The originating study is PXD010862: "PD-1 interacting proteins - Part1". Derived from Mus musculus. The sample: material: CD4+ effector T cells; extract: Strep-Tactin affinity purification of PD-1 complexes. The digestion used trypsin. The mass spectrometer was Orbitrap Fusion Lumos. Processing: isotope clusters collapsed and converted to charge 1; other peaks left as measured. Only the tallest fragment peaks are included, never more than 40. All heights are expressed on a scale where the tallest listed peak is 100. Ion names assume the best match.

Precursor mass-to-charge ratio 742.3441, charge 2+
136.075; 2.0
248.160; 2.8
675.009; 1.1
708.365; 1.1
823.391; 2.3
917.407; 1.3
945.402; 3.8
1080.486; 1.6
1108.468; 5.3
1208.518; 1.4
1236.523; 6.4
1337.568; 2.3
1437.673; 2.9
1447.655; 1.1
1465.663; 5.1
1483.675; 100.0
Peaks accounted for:
ion	m/z
Y immonium	136.075
y2	248.160
a8	917.407
b8	945.402
b9	1108.468
b10	1236.523
b11	1337.568
parent	1483.675
Proposed peptide: SRAEAES[Formyl]WYQTK (20%); alternatively S[Formyl]RAEAESWYQTK (15%)